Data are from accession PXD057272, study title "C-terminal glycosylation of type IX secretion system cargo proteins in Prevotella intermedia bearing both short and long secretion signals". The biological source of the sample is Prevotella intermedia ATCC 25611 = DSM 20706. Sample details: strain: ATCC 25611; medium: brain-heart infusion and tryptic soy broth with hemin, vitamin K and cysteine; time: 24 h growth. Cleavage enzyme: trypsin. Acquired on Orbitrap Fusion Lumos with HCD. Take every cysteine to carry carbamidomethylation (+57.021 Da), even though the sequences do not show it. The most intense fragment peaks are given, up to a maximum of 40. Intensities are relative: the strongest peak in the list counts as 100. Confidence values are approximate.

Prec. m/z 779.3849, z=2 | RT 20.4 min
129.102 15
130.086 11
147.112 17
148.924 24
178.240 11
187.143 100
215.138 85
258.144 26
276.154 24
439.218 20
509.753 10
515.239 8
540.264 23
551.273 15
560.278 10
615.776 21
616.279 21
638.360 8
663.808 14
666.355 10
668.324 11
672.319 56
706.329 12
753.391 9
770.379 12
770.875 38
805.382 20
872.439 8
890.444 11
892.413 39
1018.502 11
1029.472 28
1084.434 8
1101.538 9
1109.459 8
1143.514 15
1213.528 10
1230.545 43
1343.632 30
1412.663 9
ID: TIISNHSHQTYEK, very high, 99%
Mods: none
Elemental formula: C67H104N20O23
Monoisotopic mass: 1556.7583 Da
Mass error: -2.0 ppm
Explained intensity: 93%
Bond coverage: 11 of 12
Species: Prevotella intermedia
Stretches of unproven order: T1-I2
Annotated peaks: {"y1": 147.112, "y2": 276.154, "y3": 439.218, "y4": 540.264, "y5": 668.324, "y6": 805.382, "y7": 892.413, "y8": 1029.472, "y8²⁺": 515.239, "y9": 1143.514, "y10": 1230.545, "y10²⁺": 615.776, "y11": 1343.632, "y11²⁺": 672.319, "b2": 215.138, "b6": 666.355, "b7": 753.391, "b8": 890.444, "b9": 1018.502, "b9²⁺": 509.753, "b10²⁺": 560.278, "b12²⁺": 706.329, "y1-H2O": 129.102, "y1-NH3": 130.086, "y2-H2O": 258.144, "y10-NH3": 1213.528, "y11-NH3²⁺": 663.808, "b8-H2O": 872.439, "b10-H2O": 1101.538, "b10-H2O²⁺": 551.273, "a2": 187.143, "a6": 638.360, "precursor-H2O²⁺": 770.379, "precursor-NH3²⁺": 770.875, "y10²⁺ 13C": 616.279}